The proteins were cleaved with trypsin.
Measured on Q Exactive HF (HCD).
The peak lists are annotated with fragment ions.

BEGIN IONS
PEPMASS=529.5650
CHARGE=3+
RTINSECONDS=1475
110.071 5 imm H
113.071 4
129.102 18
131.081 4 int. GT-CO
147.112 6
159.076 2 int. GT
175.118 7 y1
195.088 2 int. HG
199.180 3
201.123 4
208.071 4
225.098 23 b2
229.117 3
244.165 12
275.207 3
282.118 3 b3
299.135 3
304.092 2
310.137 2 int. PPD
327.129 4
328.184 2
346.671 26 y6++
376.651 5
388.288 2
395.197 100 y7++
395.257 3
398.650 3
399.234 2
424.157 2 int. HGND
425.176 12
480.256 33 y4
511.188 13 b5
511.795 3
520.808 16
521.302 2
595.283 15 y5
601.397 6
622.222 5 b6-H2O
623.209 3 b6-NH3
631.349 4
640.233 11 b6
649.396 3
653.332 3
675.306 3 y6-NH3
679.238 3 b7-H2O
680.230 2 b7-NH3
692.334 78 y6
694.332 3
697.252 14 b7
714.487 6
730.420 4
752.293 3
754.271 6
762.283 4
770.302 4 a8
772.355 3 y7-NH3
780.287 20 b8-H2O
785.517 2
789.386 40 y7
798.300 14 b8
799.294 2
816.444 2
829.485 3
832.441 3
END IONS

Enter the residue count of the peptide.
15 amino acid residues.

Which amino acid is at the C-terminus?
R, that is, arginine.

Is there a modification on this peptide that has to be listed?
No, there is none to report.

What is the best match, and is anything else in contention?
SHGNDEGTPPDGFTR, 99%

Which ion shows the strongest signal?
The ion at m/z 395.197 is y7++, corresponding to the last 7 residues (PPDGFTR), charge 2+.

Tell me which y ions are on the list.
y1, y4, y5, y6 and y7.